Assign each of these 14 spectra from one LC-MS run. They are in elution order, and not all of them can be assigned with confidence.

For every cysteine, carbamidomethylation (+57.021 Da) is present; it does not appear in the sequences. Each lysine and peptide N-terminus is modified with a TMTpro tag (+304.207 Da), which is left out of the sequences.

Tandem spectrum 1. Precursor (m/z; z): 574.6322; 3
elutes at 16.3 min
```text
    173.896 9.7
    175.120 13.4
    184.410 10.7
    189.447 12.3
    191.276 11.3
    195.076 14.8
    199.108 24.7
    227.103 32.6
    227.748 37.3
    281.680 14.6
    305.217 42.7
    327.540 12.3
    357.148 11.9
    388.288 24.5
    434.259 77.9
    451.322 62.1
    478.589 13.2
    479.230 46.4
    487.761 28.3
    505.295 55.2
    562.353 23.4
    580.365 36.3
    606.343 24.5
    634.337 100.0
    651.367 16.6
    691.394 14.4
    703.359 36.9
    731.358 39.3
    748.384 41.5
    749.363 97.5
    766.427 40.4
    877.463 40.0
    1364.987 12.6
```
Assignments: nothing assigned
Proposed peptide: none found
Neutral mass: 1720.875 Da

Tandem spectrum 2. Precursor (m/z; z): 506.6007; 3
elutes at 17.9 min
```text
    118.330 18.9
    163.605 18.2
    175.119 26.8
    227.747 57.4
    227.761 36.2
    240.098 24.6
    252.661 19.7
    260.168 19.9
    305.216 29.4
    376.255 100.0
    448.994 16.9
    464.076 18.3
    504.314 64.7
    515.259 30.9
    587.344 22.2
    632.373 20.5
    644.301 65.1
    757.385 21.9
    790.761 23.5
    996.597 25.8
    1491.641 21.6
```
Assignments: {"175.119": "y1+", "515.259": "y4+", "644.301": "y5+", "757.385": "y6+", "376.255": "b1+", "504.314": "b2+", "632.373": "b3+", "305.216": "tag ion"}
Proposed peptide: AQQELEEQT(-h2o)R, 0.60; alternatively AQQELEE(-h2o)QTR, 0.25; alternatively another sequence or form, 0.15
The peaks do not settle the modification site.
From protein: Moesin (MSN, P26038) | Neutral mass: 1516.780 Da

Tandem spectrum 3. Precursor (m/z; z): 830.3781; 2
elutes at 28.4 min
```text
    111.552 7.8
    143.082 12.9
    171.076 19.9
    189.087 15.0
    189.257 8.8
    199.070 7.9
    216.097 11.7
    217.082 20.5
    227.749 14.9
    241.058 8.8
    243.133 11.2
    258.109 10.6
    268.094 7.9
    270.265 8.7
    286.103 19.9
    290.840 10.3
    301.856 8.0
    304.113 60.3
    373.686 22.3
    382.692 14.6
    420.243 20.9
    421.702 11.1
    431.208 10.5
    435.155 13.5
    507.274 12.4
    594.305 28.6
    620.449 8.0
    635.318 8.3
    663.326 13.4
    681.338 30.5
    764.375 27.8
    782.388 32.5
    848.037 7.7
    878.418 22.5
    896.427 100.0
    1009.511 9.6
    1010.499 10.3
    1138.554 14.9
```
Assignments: {"189.087": "y2+", "304.113": "y3+", "435.155": "y4+", "420.243": "b1+", "507.274": "b2+", "594.305": "b3+", "681.338": "b4+", "782.388": "b5+", "896.427": "b6+", "1009.511": "b7+", "1138.554": "b8+", "171.076": "y2-H2O+", "286.103": "y3-H2O+", "663.326": "b4-H2O+", "764.375": "b5-H2O+", "878.418": "b6-H2O+", "199.070": "DT(-h2o) internal", "216.097": "TN internal", "217.082": "ES internal", "243.133": "LE internal"}
Proposed peptide: DSSSTNLESMDT(-h2o)S, 0.55; alternatively DSSSTNLESMDTS(-h2o), 0.35
The peaks do not settle the modification site.
From protein: Cullin-associated NEDD8-dissociated protein 1 (CAND1, Q86VP6) | Neutral mass: 1658.742 Da

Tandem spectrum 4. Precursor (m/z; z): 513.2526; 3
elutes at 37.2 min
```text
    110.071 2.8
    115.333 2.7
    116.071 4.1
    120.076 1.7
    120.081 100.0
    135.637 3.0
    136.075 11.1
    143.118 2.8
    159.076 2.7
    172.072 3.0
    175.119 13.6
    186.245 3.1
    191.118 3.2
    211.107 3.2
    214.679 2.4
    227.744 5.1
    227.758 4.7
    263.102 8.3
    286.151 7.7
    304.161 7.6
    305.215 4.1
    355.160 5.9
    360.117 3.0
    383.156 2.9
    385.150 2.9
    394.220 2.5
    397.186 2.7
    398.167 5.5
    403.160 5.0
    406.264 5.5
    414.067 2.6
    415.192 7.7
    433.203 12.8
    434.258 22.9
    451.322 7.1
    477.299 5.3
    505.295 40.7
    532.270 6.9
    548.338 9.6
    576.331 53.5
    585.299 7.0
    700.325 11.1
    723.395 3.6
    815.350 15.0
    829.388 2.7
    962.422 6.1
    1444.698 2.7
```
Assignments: {"175.119": "y1+", "304.161": "y2+", "433.203": "y3+", "532.270": "y4+", "700.325": "y6+", "815.350": "y7+", "962.422": "y8+", "434.258": "b1+", "505.295": "b2+", "576.331": "b3+", "723.395": "b4+", "286.151": "y2-H2O+", "415.192": "y3-H2O+", "585.299": "y5-H2O+", "406.264": "a1+", "477.299": "a2+", "548.338": "a3+", "263.102": "FD internal", "360.117": "FDD(-h2o) internal", "383.156": "DD(-h2o)AV internal", "120.081": "Imm-F", "305.215": "tag ion"}
Proposed peptide: EAAFDD(-h2o)AVEER, 0.35; alternatively EAAFDDAVE(-h2o)ER, 0.30; alternatively EAAFDDAVEE(-h2o)R, 0.05; alternatively another sequence or form, 0.30
The peaks do not settle the modification site.
Neutral mass: 1536.736 Da

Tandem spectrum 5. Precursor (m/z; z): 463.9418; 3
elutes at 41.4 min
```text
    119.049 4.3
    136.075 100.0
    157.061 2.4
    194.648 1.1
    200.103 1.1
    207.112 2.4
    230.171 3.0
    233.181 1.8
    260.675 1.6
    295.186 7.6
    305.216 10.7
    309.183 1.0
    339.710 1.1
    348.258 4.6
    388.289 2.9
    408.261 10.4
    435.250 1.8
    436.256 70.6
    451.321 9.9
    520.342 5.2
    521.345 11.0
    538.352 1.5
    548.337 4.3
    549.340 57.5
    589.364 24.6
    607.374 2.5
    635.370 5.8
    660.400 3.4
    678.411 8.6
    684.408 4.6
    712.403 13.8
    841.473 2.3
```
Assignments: {"451.321": "y1+", "520.342": "y2+", "260.675": "y2++", "607.374": "y3+", "678.411": "y4+", "339.710": "y4++", "841.473": "y5+", "436.256": "b1+", "549.340": "b2+", "712.403": "b3+", "589.364": "y3-H2O+", "295.186": "y3-H2O++", "660.400": "y4-H2O+", "408.261": "a1+", "521.345": "a2+", "684.408": "a3+", "157.061": "SS(-h2o) internal", "136.075": "Imm-Y", "305.216": "tag ion"}
Proposed peptide: MIYASS(-h2o)K, 0.50; alternatively MIYAS(-h2o)SK, 0.40
The peaks do not settle the modification site.
Neutral mass: 1388.804 Da

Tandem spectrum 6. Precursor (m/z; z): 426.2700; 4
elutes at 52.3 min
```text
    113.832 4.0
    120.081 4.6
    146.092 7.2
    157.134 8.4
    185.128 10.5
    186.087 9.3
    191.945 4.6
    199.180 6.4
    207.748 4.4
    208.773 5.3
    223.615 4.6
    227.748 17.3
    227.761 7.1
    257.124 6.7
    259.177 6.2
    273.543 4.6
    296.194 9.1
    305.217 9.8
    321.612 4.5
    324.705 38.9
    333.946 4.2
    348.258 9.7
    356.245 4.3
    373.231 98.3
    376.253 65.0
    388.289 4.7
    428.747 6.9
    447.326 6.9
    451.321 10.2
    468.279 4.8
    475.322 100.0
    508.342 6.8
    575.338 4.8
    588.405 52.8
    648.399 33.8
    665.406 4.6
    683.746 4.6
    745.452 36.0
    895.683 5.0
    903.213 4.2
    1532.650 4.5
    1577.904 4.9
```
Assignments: {"451.321": "y1+", "508.342": "y2+", "296.194": "y3++", "648.399": "y4+", "324.705": "y4++", "745.452": "y5+", "373.231": "y5++", "376.253": "b1+", "475.322": "b2+", "588.405": "b3+", "428.747": "y6-NH3++", "348.258": "a1+", "447.326": "a2+", "157.134": "IA-CO internal", "185.128": "IA internal", "186.087": "GQ internal", "257.124": "AGQ internal", "305.217": "tag ion"}
Proposed peptide: AVLIAGQPGT(-h2o)GK, 0.90
Modified residues: dehydration on T10 | Matched intensity: 80% | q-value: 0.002 | From protein: RuvB-like 2 (RUVBL2, Q9Y230) | Neutral mass: 1701.051 Da

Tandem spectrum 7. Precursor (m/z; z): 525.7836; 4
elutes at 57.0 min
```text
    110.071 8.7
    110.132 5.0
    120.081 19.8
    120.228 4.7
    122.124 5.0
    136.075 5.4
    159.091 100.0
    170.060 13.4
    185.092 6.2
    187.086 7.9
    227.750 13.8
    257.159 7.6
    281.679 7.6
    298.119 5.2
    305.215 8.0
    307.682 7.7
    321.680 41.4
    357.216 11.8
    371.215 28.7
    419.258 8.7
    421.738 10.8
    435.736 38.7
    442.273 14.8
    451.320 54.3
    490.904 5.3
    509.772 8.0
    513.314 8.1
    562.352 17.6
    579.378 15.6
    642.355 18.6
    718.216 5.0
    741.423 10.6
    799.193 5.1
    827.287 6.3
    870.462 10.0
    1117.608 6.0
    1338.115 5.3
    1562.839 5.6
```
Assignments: {"451.320": "y1+", "579.378": "y2+", "442.273": "b1+", "513.314": "b2+", "257.159": "b2++", "642.355": "b3+", "321.680": "b3++", "741.423": "b4+", "371.215": "b4++", "870.462": "b5+", "435.736": "b5++", "562.352": "y2-NH3+", "281.679": "y2-NH3++", "110.071": "Imm-H", "120.081": "Imm-F", "159.091": "Imm-W", "305.215": "tag ion"}
Proposed peptide: HAEVEFTTDWQK isolated at M+1, 0.99
Modified residues: only the fixed ones | Matched intensity: 73% | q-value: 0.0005 | From protein: CCA tRNA nucleotidyltransferase 1, mitochondrial (TRNT1, Q96Q11) | Neutral mass: 2099.105 Da (M+1 peak)

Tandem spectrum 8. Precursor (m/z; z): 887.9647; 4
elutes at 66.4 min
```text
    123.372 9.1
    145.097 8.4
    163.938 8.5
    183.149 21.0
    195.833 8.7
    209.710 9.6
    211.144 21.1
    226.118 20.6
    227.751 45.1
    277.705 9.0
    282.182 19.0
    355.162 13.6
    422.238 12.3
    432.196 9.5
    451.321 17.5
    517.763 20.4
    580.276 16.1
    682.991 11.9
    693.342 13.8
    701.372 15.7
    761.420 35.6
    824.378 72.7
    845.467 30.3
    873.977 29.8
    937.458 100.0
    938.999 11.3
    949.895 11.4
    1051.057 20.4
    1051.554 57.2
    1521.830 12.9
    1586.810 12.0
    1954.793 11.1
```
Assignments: {"451.321": "y1+", "1521.830": "y11+", "761.420": "y11++", "845.467": "y13++", "873.977": "y14++", "1051.057": "y18++", "693.342": "b4+", "824.378": "b5+", "937.458": "b6+", "183.149": "IP-CO internal", "211.144": "IP internal", "226.118": "APG internal", "282.182": "PLA internal", "355.162": "PGAE internal", "1051.554": "y18++ iso1"}
Proposed peptide: EDSGMIPLAGTAPGAEGPAPGDSQAVRPYK isolated at M+1, 0.90
Modified residues: only the fixed ones | Matched intensity: 68% | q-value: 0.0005 | From protein: Zinc finger protein 444 (ZNF444, Q8N0Y2) | Neutral mass: 3547.830 Da (M+1 peak)

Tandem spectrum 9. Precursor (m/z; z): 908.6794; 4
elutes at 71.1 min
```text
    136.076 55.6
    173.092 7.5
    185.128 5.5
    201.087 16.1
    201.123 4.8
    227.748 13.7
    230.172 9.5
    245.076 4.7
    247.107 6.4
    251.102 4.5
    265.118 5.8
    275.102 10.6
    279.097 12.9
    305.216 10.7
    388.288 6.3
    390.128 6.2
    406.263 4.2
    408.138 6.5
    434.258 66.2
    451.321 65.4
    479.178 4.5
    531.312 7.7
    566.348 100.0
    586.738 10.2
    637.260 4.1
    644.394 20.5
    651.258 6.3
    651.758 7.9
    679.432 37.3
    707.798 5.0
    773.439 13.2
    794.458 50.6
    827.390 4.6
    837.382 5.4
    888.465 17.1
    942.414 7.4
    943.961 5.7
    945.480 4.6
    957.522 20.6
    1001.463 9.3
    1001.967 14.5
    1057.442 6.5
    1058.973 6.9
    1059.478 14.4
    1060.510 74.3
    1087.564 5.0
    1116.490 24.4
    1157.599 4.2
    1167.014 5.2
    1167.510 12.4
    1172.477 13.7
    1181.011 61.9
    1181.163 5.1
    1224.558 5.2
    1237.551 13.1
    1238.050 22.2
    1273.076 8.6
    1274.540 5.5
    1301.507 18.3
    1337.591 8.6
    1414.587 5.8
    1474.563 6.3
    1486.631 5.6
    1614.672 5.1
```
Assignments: {"451.321": "y1+", "566.348": "y2+", "679.432": "y3+", "794.458": "y4+", "957.522": "y5+", "1157.599": "y7+", "434.258": "b1+", "531.312": "b2+", "644.394": "b3+", "773.439": "b4+", "888.465": "b5+", "945.480": "b6+", "1060.510": "b7+", "943.961": "b14++", "1001.463": "b15++", "1058.973": "b16++", "1116.490": "b17++", "1181.011": "b18++", "1237.551": "b19++", "1273.076": "b20++", "1337.591": "b21++", "406.263": "a1+", "173.092": "AE-CO internal", "185.128": "LA internal", "201.087": "AE internal", "245.076": "ED internal", "251.102": "YD-CO internal", "279.097": "YD internal", "390.128": "EYD-H2O internal", "408.138": "EYD internal", "479.178": "AEYD internal", "136.076": "Imm-Y", "305.216": "tag ion", "1001.967": "b15++ iso1", "1059.478": "b16++ iso1", "1238.050": "b19++ iso1"}
Proposed peptide: EPLEDGDPEDDRTLDDDELAEYDLDK isolated at M+1, 0.99
Modified residues: only the fixed ones | Matched intensity: 80% | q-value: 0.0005 | From protein: Periodic tryptophan protein 1 homolog (PWP1, Q13610) | Neutral mass: 3630.688 Da (M+1 peak)

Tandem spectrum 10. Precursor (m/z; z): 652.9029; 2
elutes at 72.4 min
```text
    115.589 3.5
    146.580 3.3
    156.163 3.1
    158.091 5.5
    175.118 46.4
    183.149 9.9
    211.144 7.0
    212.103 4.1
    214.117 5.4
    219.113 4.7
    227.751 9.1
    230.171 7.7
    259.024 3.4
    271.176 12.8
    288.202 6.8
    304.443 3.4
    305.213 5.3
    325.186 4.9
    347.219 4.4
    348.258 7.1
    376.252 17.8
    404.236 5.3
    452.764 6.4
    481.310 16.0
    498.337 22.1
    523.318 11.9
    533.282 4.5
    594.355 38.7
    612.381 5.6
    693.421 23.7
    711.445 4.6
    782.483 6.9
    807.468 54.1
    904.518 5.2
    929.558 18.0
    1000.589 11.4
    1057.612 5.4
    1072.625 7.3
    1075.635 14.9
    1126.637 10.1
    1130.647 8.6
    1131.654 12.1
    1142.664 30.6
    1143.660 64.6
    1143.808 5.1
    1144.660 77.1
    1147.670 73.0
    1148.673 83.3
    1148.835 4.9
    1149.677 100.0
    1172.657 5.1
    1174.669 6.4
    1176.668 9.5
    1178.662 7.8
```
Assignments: {"175.118": "y1+", "288.202": "y2+", "498.337": "y4+", "612.381": "y5+", "711.445": "y6+", "782.483": "y7+", "929.558": "y8+", "376.252": "b1+", "523.318": "b2+", "594.355": "b3+", "693.421": "b4+", "807.468": "b5+", "904.518": "b6+", "158.091": "y1-NH3+", "271.176": "y2-NH3+", "481.310": "y4-NH3+", "348.258": "a1+", "325.186": "NPL internal", "305.213": "tag ion"}
Proposed peptide: AFAVNPLLR, 0.99
Modified residues: only the fixed ones | Matched intensity: 33% | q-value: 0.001 | From protein: Ran GTPase-activating protein 1 (RANGAP1, P46060) | Neutral mass: 1303.791 Da

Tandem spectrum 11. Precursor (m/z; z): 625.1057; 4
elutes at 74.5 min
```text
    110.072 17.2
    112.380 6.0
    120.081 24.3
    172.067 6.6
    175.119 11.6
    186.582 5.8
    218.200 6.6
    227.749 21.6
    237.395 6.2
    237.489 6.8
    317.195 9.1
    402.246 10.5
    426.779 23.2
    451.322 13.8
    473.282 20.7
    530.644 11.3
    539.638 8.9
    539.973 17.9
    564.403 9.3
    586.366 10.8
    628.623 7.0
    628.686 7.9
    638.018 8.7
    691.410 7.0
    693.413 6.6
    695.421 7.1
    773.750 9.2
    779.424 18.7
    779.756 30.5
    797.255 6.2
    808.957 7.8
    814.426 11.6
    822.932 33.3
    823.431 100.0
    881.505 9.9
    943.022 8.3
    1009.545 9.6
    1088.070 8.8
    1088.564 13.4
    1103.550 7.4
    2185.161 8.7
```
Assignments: {"175.119": "y1+", "402.246": "y4+", "473.282": "y5+", "586.366": "y6+", "1009.545": "y9+", "822.932": "y14++", "426.779": "b2++", "808.957": "b8++", "539.638": "b8+++", "814.426": "y14-NH3++", "110.072": "Imm-H", "120.081": "Imm-F", "539.973": "b8+++ iso1", "823.431": "y14++ iso1"}
Proposed peptide: KDHRDNLEFFLAGIGR isolated at M+1, 0.90
Modified residues: only the fixed ones | Matched intensity: 53% | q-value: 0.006 | From protein: Fatty acid synthase (FASN, P49327) | Neutral mass: 2496.394 Da (M+1 peak)

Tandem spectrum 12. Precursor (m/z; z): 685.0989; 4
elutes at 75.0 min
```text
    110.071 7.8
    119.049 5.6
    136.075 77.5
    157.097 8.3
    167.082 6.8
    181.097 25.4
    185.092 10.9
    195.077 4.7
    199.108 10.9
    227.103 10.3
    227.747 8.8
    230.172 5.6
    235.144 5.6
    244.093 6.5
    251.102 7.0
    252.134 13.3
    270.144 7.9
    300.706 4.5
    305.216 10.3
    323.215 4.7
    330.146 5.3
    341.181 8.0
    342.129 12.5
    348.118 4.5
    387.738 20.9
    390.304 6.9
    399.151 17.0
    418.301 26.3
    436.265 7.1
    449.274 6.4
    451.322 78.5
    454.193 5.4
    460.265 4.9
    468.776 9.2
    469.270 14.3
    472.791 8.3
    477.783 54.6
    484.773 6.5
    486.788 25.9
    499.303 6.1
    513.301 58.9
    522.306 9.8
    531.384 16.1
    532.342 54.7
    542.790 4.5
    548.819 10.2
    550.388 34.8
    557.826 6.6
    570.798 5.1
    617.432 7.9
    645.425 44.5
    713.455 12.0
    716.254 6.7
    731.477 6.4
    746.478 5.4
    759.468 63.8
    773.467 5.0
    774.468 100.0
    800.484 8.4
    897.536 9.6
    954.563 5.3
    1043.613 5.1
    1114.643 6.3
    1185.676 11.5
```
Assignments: {"451.322": "y1+", "550.388": "y2+", "713.455": "y3+", "800.484": "y4+", "897.536": "y5+", "449.274": "y5++", "418.301": "b1+", "532.342": "b2+", "645.425": "b3+", "759.468": "b4+", "390.304": "a1+", "617.432": "a3+", "731.477": "a4+", "157.097": "PS-CO internal", "167.082": "PS-H2O internal", "185.092": "PS internal", "199.108": "PE-CO internal", "227.103": "PE internal", "251.102": "YS internal", "342.129": "PED internal", "399.151": "PEDG internal", "136.075": "Imm-Y", "305.216": "tag ion"}
Proposed peptide: LNINPEDGMADYSDPSYVK isolated at M+1, 0.99
Modified residues: only the fixed ones | Matched intensity: 50% | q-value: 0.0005 | From protein: Cell division cycle 5-like protein (CDC5L, Q99459) | Neutral mass: 2736.366 Da (M+1 peak)

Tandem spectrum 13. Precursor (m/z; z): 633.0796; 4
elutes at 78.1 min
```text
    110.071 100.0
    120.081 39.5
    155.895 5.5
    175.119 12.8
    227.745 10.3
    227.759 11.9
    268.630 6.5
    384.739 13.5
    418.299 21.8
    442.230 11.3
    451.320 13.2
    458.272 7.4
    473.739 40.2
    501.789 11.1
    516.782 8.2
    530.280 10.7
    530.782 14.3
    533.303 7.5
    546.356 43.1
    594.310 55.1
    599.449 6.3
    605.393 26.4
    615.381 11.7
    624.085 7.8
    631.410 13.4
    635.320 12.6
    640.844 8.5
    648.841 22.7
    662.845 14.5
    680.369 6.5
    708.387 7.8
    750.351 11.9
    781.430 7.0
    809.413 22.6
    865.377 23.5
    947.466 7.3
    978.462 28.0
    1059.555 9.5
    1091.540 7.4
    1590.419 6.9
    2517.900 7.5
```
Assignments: {"175.119": "y1+", "635.320": "y5+", "750.351": "y6+", "865.377": "y7+", "978.462": "y8+", "1091.540": "y9+", "533.303": "b2+", "680.369": "b3+", "809.413": "b4+", "473.739": "b5++", "1059.555": "b6+", "530.280": "b6++", "594.310": "b7++", "662.845": "b8++", "442.230": "b8+++", "110.071": "Imm-H", "120.081": "Imm-F", "530.782": "b6++ iso1"}
Proposed peptide: NNFEHIQHIIIDDAQNFR isolated at M+1, 0.99
Modified residues: only the fixed ones | Matched intensity: 60% | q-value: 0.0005 | From protein: Schlafen family member 5 (SLFN5, Q08AF3) | Neutral mass: 2528.289 Da (M+1 peak)

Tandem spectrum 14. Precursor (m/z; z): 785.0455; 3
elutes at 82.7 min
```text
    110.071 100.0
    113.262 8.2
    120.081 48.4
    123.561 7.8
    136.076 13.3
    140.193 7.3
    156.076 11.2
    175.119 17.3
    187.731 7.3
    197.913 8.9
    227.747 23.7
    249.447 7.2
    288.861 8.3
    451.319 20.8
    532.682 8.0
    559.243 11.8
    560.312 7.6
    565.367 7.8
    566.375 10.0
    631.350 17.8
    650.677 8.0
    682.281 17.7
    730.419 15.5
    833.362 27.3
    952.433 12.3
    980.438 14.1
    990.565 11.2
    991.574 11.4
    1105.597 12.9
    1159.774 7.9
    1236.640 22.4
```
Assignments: {"175.119": "y1+", "560.312": "y5+", "631.350": "y6+", "730.419": "y7+", "990.565": "y9+", "1105.597": "y10+", "1236.640": "y11+", "833.362": "b5+", "980.438": "b6+", "559.243": "b7++", "682.281": "b9++", "952.433": "a6+", "110.071": "Imm-H", "120.081": "Imm-F", "991.574": "y9+ iso1"}
Proposed peptide: DDDS(-h2o)NFHMDFIVAASNLR, 0.30; alternatively DDD(-h2o)SNFHMDFIVAASNLR, 0.20; alternatively D(-h2o)DDSNFHMDFIVAASNLR, 0.20; alternatively DD(-h2o)DSNFHMDFIVAASNLR, 0.20
The peaks do not settle the modification site.
From protein: Ubiquitin-like modifier-activating enzyme 1 (UBA1, P22314) | Neutral mass: 2352.115 Da

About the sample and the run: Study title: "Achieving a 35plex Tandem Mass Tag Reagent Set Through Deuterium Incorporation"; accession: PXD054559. Sampled organism(s): Homo sapiens. Conditions of this sample: material: cells. Digestion protease: trypsin. The experiment used HCD for fragmentation.